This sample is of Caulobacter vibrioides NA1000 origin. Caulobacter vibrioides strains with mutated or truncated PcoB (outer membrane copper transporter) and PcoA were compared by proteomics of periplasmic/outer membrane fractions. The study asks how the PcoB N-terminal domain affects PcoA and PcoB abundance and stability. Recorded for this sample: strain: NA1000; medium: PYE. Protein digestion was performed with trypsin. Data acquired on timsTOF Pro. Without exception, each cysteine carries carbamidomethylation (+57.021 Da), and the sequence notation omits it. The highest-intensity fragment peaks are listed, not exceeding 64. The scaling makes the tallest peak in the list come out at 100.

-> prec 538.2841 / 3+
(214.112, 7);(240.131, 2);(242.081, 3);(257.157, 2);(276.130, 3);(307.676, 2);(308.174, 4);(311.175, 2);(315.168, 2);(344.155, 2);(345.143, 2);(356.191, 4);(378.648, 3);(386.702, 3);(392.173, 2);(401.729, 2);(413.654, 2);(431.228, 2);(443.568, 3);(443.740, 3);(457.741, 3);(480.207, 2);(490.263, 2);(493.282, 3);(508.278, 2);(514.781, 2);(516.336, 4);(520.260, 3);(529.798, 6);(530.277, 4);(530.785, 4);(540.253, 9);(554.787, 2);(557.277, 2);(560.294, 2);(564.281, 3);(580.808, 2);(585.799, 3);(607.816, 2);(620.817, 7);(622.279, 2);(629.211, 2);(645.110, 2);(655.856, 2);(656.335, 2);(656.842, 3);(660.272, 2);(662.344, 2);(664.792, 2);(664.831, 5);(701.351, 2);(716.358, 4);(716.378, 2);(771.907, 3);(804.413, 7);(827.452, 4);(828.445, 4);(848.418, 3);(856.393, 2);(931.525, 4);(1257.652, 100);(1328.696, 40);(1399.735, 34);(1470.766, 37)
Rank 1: AAAAAPTEAGGTEAIRR, good
Calculated monoisotopic mass: 1611.8329 Da | Precursor error: -1.5 ppm | Matched intensity: 60% | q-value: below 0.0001 | Taxon: Caulobacter vibrioides | Measured neutral mass: 1611.830 Da | Residues the ladder does not order: E8-G10, G11-R17
What each peak is: 1257.652 -> y12+; 1328.696 -> y13+; 1470.766 -> y15+; 1399.735 -> y14+; 620.817 -> y12-NH3++; 530.277 -> y10++; 356.191 -> b5+; 656.842 -> y13-NH3++ isotope; 401.729 -> y7++; 655.856 -> y13-H2O++; 656.335 -> y13-NH3++; 345.143 -> int. GGTE; 580.808 -> y11++